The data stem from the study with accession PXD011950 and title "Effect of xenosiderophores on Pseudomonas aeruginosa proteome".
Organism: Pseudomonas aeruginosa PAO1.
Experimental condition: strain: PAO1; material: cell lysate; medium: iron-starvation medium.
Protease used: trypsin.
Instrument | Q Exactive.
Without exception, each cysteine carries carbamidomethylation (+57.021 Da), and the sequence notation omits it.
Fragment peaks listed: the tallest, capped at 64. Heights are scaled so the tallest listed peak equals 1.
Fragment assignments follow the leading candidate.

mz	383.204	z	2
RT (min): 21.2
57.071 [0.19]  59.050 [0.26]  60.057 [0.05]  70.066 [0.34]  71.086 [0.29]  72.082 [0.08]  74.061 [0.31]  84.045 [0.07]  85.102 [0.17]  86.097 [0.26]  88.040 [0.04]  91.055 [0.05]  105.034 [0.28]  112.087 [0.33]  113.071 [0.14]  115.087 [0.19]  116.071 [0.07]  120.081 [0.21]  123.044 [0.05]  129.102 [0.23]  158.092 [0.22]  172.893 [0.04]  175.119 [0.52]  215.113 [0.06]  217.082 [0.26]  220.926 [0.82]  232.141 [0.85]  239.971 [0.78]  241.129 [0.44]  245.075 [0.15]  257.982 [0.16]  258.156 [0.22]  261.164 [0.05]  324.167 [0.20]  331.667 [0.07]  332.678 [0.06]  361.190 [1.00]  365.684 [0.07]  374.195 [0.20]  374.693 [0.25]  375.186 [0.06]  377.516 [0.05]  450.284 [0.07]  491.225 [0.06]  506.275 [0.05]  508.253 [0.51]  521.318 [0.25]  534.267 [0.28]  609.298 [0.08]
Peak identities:
imm R-NH3	112.087
imm F	120.081
y1-NH3	158.092
y1	175.119
y2-NH3	215.113
y2	232.141
precursor-H2O^2	374.195
precursor-NH3^2	374.693
a5	506.275
b5	534.267
Candidate peptides: {"SFKNGGR": 0.75}
Precursor neutral mass: 764.393 Da